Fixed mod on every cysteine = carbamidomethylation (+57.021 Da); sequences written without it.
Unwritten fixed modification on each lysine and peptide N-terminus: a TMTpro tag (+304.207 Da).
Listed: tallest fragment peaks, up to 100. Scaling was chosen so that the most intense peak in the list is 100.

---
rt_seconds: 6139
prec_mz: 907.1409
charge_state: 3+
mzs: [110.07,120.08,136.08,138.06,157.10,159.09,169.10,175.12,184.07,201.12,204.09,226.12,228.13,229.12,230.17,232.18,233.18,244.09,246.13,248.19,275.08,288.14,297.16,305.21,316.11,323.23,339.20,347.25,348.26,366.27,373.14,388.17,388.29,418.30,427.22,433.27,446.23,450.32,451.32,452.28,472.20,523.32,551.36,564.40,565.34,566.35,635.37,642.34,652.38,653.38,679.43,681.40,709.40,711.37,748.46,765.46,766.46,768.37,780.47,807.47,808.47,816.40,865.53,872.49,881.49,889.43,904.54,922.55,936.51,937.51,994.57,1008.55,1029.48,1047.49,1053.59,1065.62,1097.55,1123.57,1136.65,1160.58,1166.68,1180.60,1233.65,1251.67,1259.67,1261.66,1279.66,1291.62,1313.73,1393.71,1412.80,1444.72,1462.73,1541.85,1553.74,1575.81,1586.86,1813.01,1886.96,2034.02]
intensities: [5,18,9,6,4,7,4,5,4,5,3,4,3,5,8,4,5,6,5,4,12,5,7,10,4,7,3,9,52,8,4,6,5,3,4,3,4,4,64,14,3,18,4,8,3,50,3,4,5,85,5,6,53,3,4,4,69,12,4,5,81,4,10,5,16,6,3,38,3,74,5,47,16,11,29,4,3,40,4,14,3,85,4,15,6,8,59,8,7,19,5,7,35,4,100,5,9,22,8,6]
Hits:
#1 FAWVEADGVNCIMGVLSN[Deamidated]K (confident)
Modifications: deamidation on N18; Elemental formula: C109[13C]14H193N25[15N]4O35S2; Calculated monoisotopic mass: 2718.4006 Da; Mass error: +0.1 ppm; Matched intensity: 70%; Backbone bonds with an ion: 18 of 18; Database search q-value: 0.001; Protein: V-type proton ATPase subunit H (Atp6v1h, A0A8I5ZWI2); Protein positions: 216-234; Order not fixed by the main ion series: none
Fragment ions: 120.08: immonium F; 157.10: int(GV); 159.09: immonium W; 201.12: int(LS); 229.12: int(VE); 244.09: int(ADG); 275.08: int(NC); 288.14: int(MGV); 305.21: cleaved tag; 316.11: int(EAD); 373.14: int(EADG); 388.17: int(NCI); 433.27: y5++; 451.32: y1+; 452.28: b1+; 523.32: b2+; 566.35: y2+; 635.37: y3-H2O+; 653.38: y3+; 681.40: a3+; 709.40: b3+; 748.46: y4-H2O+; 766.46: y4+; 780.47: a4+; 808.47: b4+; 865.53: y5+; 904.54: y6-H2O+; 922.55: y6+; 937.51: b5+; 1008.55: b6+; 1053.59: y7+; 1123.57: b7+; 1166.68: y8+; 1180.60: b8+; 1251.67: a9+; 1261.66: b9-H2O+; 1279.66: b9+; 1393.71: b10+; 1553.74: b11+

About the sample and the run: Organism(s): Rattus norvegicus. Sample conditions: material: hippocampus; time: aged (70 weeks old at start); tmt mix: ethanol gavage and water gavage rats; fraction: 10. The digestion used trypsin. The instrument in this experiment was Q Exactive HF.